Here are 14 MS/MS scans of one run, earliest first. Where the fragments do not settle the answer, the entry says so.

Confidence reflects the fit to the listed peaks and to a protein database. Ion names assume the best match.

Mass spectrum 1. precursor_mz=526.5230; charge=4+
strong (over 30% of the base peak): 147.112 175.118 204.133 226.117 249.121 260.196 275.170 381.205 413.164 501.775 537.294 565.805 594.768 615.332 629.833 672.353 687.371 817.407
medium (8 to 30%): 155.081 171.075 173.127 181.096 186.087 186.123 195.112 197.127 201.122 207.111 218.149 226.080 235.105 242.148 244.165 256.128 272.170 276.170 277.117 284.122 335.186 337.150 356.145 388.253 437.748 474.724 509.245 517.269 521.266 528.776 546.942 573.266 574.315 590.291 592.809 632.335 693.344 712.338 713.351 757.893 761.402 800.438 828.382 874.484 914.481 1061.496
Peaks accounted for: 147.112 [y1] | 260.196 [y2] | 672.353 [y5] | 800.438 [y6] | 914.481 [y7] | 693.344 [y11²⁺] | 276.170 [b2] | 590.291 [b5] | 474.724 [b8²⁺] | 573.266 [b5-NH3] | 413.164 [internal PE[Carbamidomethyl]E]
Peptide: KFENAKDDLQNKPE[Carbamidomethyl]EIK [30%]; KFENAKDDLQNKPEE[Carbamidomethyl]IK [30%]; KFENAKDDLQNK[Carbamidomethyl]PEEIK [10%]

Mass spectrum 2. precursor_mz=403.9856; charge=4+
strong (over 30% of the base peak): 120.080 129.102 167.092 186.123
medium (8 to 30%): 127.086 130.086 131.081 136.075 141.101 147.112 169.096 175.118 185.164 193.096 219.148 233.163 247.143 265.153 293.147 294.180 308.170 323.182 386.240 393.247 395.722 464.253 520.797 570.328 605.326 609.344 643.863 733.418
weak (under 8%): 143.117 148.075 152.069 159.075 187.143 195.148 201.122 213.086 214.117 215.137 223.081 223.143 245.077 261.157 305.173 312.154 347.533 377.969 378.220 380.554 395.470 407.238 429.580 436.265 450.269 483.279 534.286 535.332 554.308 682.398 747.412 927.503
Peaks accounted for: 147.112 [y1] | 294.180 [y2] | 393.247 [y3] | 605.326 [y5] | 733.418 [y6] | 927.503 [y7] | 464.253 [y7²⁺] | 520.797 [y8²⁺] | 347.533 [y8³⁺] | 570.328 [y9²⁺] | 380.554 [y9³⁺] | 643.863 [y10²⁺] | 429.580 [y10³⁺] | 214.117 [b2] | 129.102 [y1-H2O] | 130.086 [y1-NH3] | 186.123 [a2] | 213.086 [internal PD] | 219.148 [internal FV-CO] | 233.163 [internal LF-CO] | 247.143 [internal FV] | 261.157 [internal LF] | 308.170 [internal IH[Carbamidomethyl]] | 312.154 [internal PDV] | 323.182 [internal H[Carbamidomethyl]K] | 407.238 [internal VIH[Carbamidomethyl]] | 436.265 [internal IH[Carbamidomethyl]K] | 535.332 [internal VIH[Carbamidomethyl]K] | 554.308 [internal FVIH[Carbamidomethyl]] | 120.080 [imm F]
Peptide: NVLFVIH[Carbamidomethyl]KPDVFK [70%]

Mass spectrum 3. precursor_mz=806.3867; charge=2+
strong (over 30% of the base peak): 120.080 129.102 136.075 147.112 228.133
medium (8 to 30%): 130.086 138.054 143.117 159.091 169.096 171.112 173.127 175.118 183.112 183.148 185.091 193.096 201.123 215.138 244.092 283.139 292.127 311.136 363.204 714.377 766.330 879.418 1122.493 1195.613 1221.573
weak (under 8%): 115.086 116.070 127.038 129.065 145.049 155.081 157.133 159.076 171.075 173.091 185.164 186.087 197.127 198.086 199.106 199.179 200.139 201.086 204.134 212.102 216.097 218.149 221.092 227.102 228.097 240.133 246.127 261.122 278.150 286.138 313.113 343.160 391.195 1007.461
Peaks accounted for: 147.112 [y1] | 218.149 [y2] | 766.330 [y6] | 879.418 [y7] | 1122.493 [y9] | 1221.573 [y10] | 171.112 [b2] | 228.133 [b3] | 391.195 [b4] | 129.102 [y1-H2O] | 130.086 [y1-NH3] | 201.123 [y2-NH3] | 143.117 [a2] | 200.139 [a3] | 363.204 [a4] | 129.065 [internal AG] | 193.096 [internal GY-CO] | 216.097 [internal DQ-CO] | 221.092 [internal GY] | 244.092 [internal DQ] | 292.127 [internal AGY] | 343.160 [internal VDQ] | 120.080 [imm F] | 136.075 [imm Y]
Peptide: VAGYVDQLDNFD[Carbamidomethyl]AK [35%]; VAGYVDQLD[Carbamidomethyl]NFDAK [35%]

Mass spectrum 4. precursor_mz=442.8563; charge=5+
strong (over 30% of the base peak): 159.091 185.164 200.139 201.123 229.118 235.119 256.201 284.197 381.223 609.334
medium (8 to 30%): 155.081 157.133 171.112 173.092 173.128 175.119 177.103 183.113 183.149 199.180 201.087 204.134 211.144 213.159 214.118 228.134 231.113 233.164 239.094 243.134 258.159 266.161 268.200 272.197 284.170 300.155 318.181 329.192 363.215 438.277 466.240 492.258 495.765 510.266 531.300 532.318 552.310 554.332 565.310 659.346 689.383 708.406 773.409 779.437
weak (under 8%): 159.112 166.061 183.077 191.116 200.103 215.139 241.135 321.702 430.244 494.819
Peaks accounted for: 284.170 [y2] | 381.223 [y3] | 191.116 [y3²⁺] | 510.266 [y4] | 609.334 [y5] | 708.406 [y6] | 779.437 [y7] | 228.134 [b2] | 466.240 [b4] | 565.310 [b5] | 266.161 [y2-H2O] | 363.215 [y3-H2O] | 492.258 [y4-H2O] | 495.765 [y9-NH3²⁺] | 200.139 [a2] | 300.155 [internal VEA] | 159.091 [imm W]
Peptide: LNTHVKPLIWVEAVVEPHK as its M+1 isotope [99%]
PTMs: none
Explained intensity: 37%

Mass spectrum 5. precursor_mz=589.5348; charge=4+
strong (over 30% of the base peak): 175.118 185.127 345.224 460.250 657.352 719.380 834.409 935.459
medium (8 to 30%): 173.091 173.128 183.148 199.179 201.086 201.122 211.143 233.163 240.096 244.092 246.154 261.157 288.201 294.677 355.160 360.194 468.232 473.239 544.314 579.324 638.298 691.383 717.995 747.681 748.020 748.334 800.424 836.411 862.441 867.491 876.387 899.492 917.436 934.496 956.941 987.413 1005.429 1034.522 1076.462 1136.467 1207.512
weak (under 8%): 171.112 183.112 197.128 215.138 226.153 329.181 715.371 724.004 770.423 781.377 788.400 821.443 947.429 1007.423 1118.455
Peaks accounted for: 175.118 [y1] | 246.154 [y2] | 345.224 [y3] | 460.250 [y4] | 294.677 [y5²⁺] | 719.380 [y6] | 360.194 [y6²⁺] | 834.409 [y7] | 935.459 [y8] | 468.232 [y8²⁺] | 1034.522 [y9] | 956.941 [y16²⁺] | 638.298 [y16³⁺] | 724.004 [y18³⁺] | 747.681 [y19³⁺] | 185.127 [b2] | 473.239 [b8²⁺] | 1005.429 [b17²⁺] | 917.436 [y8-H2O] | 781.377 [b7-NH3] | 171.112 [internal VA] | 173.091 [internal AE-CO] | 173.128 [internal VT-CO] | 183.112 [internal VT-H2O] | 201.086 [internal AE] | 201.122 [internal VT] | 748.020 [y19³⁺+i]
Peptide: LAEQAERFDEMVTDMKDVAR as its M+1 isotope [99%]
PTMs: none
Explained intensity: 57%

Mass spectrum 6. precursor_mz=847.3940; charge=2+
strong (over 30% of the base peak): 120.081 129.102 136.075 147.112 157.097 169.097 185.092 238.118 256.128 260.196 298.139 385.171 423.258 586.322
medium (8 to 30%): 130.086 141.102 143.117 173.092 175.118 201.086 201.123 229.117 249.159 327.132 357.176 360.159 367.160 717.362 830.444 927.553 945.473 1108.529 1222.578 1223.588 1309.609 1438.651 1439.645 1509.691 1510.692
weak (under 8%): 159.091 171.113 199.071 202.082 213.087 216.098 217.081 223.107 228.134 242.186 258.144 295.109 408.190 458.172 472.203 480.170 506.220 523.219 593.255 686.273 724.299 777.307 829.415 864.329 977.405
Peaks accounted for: 147.112 [y1] | 260.196 [y2] | 423.258 [y3] | 586.322 [y4] | 717.362 [y5] | 830.444 [y6] | 945.473 [y7] | 1108.529 [y8] | 1222.578 [y9] | 1309.609 [y10] | 1438.651 [y11] | 1509.691 [y12] | 185.092 [b2] | 256.128 [b3] | 385.171 [b4] | 472.203 [b5] | 864.329 [b8] | 129.102 [y1-H2O] | 130.086 [y1-NH3] | 242.186 [y2-H2O] | 238.118 [b3-H2O] | 367.160 [b4-H2O] | 157.097 [a2] | 228.134 [a3] | 357.176 [a4] | 141.102 [internal PA-CO] | 169.097 [internal PA] | 173.092 [internal AE-CO] | 199.071 [internal ES-H2O] | 201.086 [internal AE] | 201.123 [internal DL-CO] | 202.082 [internal SN] | 217.081 [internal ES] | 229.117 [internal DL] | 295.109 [internal MY] | 298.139 [internal PAE] | 327.132 [internal YY] | 360.159 [internal DLM] | 458.172 [internal MYY] | 480.170 [internal SNYD] | 506.220 [internal NYDL] | 523.219 [internal YDLM] | 136.075 [imm Y] | 1223.588 [y9+i] | 1439.645 [y11+i] | 1510.692 [y12+i]
Peptide: SPAESNYDLMYYLK [99%]
PTMs: none
Precursor mass error: +1.7 ppm
Explained intensity: 87%

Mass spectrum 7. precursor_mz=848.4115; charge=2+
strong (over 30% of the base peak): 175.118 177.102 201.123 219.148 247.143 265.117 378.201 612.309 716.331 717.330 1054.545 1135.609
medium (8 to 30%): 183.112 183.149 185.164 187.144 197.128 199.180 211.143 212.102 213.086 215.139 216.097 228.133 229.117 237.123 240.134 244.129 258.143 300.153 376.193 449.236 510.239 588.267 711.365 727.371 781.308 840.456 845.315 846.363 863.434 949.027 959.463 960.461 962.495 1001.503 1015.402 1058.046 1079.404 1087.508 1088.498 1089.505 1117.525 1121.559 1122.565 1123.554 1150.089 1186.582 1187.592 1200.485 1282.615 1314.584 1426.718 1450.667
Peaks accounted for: 175.118 [y1] | 376.193 [y4] | 588.267 [y6] | 716.331 [y8] | 1087.508 [y11] | 247.143 [b2] | 219.148 [a2] | 717.330 [y8+i]
Peptide: VFFDVEIEGAPDSGGR as its M+1 isotope [70%]

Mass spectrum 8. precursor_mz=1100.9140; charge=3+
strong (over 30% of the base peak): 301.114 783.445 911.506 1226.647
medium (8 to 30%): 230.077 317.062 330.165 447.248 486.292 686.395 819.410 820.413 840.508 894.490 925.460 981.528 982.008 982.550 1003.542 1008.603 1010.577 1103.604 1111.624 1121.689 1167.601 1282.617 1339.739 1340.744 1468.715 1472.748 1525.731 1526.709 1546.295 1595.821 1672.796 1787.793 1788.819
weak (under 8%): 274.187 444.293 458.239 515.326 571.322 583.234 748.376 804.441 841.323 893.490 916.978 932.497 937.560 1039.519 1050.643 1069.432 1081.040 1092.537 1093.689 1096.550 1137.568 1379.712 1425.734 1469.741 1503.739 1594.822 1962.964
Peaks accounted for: 274.187 [y2] | 444.293 [y4] | 515.326 [y5] | 686.395 [y7] | 783.445 [y8] | 911.506 [y9] | 1010.577 [y10] | 1111.624 [y11] | 1226.647 [y12] | 1339.739 [y13] | 571.322 [b6] | 840.508 [b8] | 937.560 [b9] | 1050.643 [b10] | 1121.689 [b11] | 916.978 [b18²⁺] | 1137.568 [b22-NH3²⁺] | 1093.689 [a11] | 330.165 [internal IDT] | 458.239 [internal PFGGV] | 583.234 [internal PTGPN[Deamidated]D] | 1340.744 [y13+i]
Peptide: IPFGGVLRPLAPTGPN[Deamidated]DEEIDTVQPGNAGIVR [85%]
PTMs: deamidation on N16
Precursor mass error: +1.6 ppm
Explained intensity: 47%

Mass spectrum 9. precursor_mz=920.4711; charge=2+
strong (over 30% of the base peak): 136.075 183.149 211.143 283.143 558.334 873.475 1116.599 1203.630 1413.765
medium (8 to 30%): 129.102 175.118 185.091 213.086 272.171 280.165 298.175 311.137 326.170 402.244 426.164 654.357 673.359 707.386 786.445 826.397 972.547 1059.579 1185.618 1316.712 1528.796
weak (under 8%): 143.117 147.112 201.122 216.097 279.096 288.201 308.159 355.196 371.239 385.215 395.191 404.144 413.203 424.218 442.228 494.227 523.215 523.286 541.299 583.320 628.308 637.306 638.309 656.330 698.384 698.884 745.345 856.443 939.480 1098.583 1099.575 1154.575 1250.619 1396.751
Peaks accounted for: 175.118 [y1] | 288.201 [y2] | 402.244 [y3] | 558.334 [y5] | 673.359 [y6] | 786.445 [y7] | 873.475 [y8] | 972.547 [y9] | 1059.579 [y10] | 1116.599 [y11] | 1203.630 [y12] | 1316.712 [y13] | 1413.765 [y14] | 707.386 [y14²⁺] | 1528.796 [y15] | 311.137 [b2] | 426.164 [b3] | 523.215 [b4] | 385.215 [y3-NH3] | 656.330 [y6-NH3] | 856.443 [y8-NH3] | 1098.583 [y11-H2O] | 1099.575 [y11-NH3] | 1185.618 [y12-H2O] | 1396.751 [y14-NH3] | 698.384 [y14-H2O²⁺] | 283.143 [a2] | 183.149 [internal PL-CO] | 185.091 [internal DP-CO] | 201.122 [internal LS] | 211.143 [internal PL] | 213.086 [internal DP] | 279.096 [internal YD] | 280.165 [internal PLS-H2O] | 298.175 [internal PLS] | 326.170 [internal DPL] | 355.196 [internal PLSG] | 413.203 [internal DPLS] | 442.228 [internal PLSGS] | 541.299 [internal PLSGSV] | 136.075 [imm Y] | 698.884 [y14-H2O²⁺+i]
Peptide: FYDPLSGSVSLDGVNLR as its M+1 isotope [99%]
PTMs: none
Explained intensity: 87%

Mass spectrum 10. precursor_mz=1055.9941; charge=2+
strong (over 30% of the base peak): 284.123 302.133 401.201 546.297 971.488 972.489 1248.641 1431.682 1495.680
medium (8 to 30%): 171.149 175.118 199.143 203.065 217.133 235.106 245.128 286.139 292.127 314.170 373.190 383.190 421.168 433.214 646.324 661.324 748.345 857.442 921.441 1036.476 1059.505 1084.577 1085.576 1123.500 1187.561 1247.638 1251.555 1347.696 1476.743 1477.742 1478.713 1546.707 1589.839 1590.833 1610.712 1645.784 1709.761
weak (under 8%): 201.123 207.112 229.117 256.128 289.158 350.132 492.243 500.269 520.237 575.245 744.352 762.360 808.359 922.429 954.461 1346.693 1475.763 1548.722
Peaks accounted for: 175.118 [y1] | 289.158 [y2] | 433.214 [y4] | 546.297 [y5] | 661.324 [y6] | 808.359 [y7] | 921.441 [y8] | 1036.476 [y9] | 1123.500 [y10] | 1251.555 [y11] | 1495.680 [y13] | 748.345 [y13²⁺] | 1610.712 [y14] | 1709.761 [y15] | 954.461 [y17²⁺] | 203.065 [b2] | 302.133 [b3] | 401.201 [b4] | 500.269 [b5] | 857.442 [y8-CH4SO] | 1059.505 [y10-CH4SO] | 1187.561 [y11-CH4SO] | 1431.682 [y13-CH4SO] | 1546.707 [y14-CH4SO] | 1645.784 [y15-CH4SO] | 284.123 [b3-H2O] | 383.190 [b4-H2O] | 171.149 [internal VV-CO] | 199.143 [internal VV] | 201.123 [internal DL-CO] | 217.133 [internal PF-CO] | 229.117 [internal DL] | 245.128 [internal PF] | 286.139 [internal DLG] | 314.170 [internal VVD] | 575.245 [internal PFQSD]
Peptide: DSVVVDPFQSDLM[Oxidation]DLGSNR as its M+1 isotope [99%]
PTMs: oxidation on M13
Explained intensity: 65%

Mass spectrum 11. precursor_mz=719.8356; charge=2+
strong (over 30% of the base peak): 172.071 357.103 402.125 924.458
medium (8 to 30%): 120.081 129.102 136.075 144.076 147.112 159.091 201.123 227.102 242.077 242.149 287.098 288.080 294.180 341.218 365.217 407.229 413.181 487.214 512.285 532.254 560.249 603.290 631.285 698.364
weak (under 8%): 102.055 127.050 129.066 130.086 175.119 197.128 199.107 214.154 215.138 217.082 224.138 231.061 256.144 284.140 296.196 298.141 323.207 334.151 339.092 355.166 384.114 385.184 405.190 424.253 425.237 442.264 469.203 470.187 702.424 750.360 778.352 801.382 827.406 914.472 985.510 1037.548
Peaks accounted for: 147.112 [y1] | 294.180 [y2] | 365.217 [y3] | 512.285 [y4] | 698.364 [y5] | 827.406 [y6] | 924.458 [y7] | 1037.548 [y8] | 172.071 [b2] | 287.098 [b3] | 402.125 [b4] | 129.102 [y1-H2O] | 130.086 [y1-NH3] | 384.114 [b4-H2O] | 144.076 [a2] | 199.107 [internal PE-CO] | 227.102 [internal PE] | 231.061 [internal DD] | 288.080 [internal GDD] | 405.190 [internal WFA] | 413.181 [internal PEW] | 560.249 [internal PEWF] | 631.285 [internal PEWFA] | 778.352 [internal PEWFAF] | 102.055 [imm E] | 120.081 [imm F] | 159.091 [imm W]
Peptide: [Carbamidomethyl]-GGDDIPEWFAFK [70%]

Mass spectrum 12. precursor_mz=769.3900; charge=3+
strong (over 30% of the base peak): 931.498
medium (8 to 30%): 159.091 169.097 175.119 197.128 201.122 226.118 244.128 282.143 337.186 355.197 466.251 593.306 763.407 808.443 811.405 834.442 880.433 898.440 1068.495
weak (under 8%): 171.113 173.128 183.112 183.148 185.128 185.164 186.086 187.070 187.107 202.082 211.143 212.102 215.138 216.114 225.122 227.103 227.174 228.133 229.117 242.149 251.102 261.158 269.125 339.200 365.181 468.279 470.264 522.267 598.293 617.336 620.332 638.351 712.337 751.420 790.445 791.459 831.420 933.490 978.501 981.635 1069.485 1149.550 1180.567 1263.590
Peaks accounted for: 175.119 [y1] | 226.118 [y3²⁺] | 522.267 [y4] | 593.306 [y5] | 763.407 [y7] | 834.442 [y8] | 931.498 [y9] | 466.251 [y9²⁺] | 598.293 [b5] | 712.337 [b7] | 811.405 [b8] | 898.440 [b9] | 880.433 [b9-H2O] | 216.114 [a1] | 169.097 [internal PA] | 171.113 [internal IG] | 173.128 [internal SI-CO] | 183.112 [internal SI-H2O] | 183.148 [internal IP-CO] | 185.128 [internal LA] | 187.107 [internal VS] | 201.122 [internal SI] | 202.082 [internal SN] | 211.143 [internal IP] | 228.133 [internal NI] | 242.149 [internal AGL] | 244.128 [internal GVS] | 251.102 [internal SY] | 339.200 [internal IPAG] | 355.197 [internal PGSI] | 159.091 [imm W]
Peptide: [Carbamidomethyl]-WPGSIGGVSYSNIPAGLAAFER [75%]

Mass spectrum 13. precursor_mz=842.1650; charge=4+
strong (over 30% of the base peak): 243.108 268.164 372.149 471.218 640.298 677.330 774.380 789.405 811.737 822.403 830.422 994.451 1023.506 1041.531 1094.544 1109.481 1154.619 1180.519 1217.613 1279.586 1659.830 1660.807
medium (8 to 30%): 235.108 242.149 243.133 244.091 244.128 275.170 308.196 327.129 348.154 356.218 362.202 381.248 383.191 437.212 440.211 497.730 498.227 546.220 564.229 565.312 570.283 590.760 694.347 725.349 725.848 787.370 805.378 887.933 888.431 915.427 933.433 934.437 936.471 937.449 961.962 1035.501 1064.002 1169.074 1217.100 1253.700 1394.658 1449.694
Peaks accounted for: 437.212 [y3] | 565.312 [y4] | 694.347 [y5] | 822.403 [y6] | 994.451 [y8] | 497.730 [y8²⁺] | 1109.481 [y9] | 1180.519 [y10] | 590.760 [y10²⁺] | 1279.586 [y11] | 640.298 [y11²⁺] | 1449.694 [y13] | 725.349 [y13²⁺] | 1659.830 [y15] | 830.422 [y15²⁺] | 887.933 [y16²⁺] | 1217.100 [y22²⁺] | 811.737 [y22³⁺] | 348.154 [b3] | 564.229 [b5] | 805.378 [b8] | 933.433 [b9] | 677.330 [y5-NH3] | 546.220 [b5-H2O] | 915.427 [b9-H2O] | 242.149 [internal LGA] | 243.133 [internal EL] | 244.091 [internal DQ] | 268.164 [internal PLG] | 308.196 [internal PPL] | 381.248 [internal PLGL] | 383.191 [internal DPLG] | 888.431 [y16²⁺+i] | 934.437 [b9+i]
Peptide: AFESELGAQPPLGFFDPLGLVADGDQEKFDR [99%]
PTMs: none
Precursor mass error: +1.7 ppm
Explained intensity: 50%

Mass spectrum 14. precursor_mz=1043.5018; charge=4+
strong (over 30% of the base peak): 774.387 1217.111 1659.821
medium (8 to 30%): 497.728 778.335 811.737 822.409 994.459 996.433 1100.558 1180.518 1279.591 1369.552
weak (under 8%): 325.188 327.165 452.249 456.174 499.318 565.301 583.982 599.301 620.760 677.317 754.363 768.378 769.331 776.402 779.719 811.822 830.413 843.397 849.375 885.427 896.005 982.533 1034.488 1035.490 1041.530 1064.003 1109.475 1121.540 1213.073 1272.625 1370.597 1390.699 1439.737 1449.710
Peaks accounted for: 565.301 [y4] | 822.409 [y6] | 994.459 [y8] | 497.728 [y8²⁺] | 1109.475 [y9] | 1180.518 [y10] | 1279.591 [y11] | 1449.710 [y13] | 1659.821 [y15] | 830.413 [y15²⁺] | 1217.111 [y22²⁺] | 811.737 [y22³⁺] | 778.335 [b7] | 849.375 [b8] | 996.433 [b9] | 1369.552 [b12] | 677.317 [y5-NH3] | 1272.625 [y23-NH3²⁺] | 327.165 [b3-H2O]
Peptide: [Carbamidomethyl]-TSVATNM[Oxidation]AFEDELGAQPPLGFFDPLGLVADGDQEKFDR [35%]

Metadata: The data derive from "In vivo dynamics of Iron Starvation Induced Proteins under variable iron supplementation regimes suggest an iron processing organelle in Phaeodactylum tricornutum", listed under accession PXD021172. Species of origin: Phaeodactylum tricornutum. Digested with trypsin. Instrument of acquisition: Q Exactive Plus.